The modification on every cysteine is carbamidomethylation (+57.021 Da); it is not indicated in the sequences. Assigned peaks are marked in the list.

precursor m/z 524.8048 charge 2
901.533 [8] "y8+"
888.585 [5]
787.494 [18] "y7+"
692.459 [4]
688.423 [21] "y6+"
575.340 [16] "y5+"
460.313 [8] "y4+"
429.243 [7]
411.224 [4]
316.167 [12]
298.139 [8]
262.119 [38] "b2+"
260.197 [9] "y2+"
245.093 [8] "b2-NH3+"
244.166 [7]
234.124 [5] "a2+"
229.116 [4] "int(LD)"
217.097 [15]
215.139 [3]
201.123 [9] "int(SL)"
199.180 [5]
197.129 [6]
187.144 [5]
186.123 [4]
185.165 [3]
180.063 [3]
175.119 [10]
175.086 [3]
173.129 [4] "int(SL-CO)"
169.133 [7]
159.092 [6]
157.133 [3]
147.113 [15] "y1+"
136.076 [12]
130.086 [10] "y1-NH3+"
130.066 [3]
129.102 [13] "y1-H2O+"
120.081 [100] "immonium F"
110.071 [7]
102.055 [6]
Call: FNVLDSLIK
Match confidence: very high, 99%
Monoisotopic mass: 1047.5964 Da | Precursor error: -1.3 ppm | Explained intensity: 66% | Bonds covered: 7 of 8 | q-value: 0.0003 | Protein: Extracellular matrix protein 2 isoform X1 (si:dkey-32e6.6, A0AC58IKZ2) | Position in protein: 21-29 | Species: Danio rerio | Specificity: one end was not made by the enzyme | Residues the ladder does not order: S6-L7

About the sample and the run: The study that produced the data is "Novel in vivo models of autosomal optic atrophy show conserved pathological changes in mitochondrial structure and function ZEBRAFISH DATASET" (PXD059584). The sample was sourced from Danio rerio. Conditions of this sample: material: larval heads. Digestion was done with trypsin. Recorded on Q Exactive. Processing: isotope clusters collapsed and converted to charge 1; other peaks left as measured.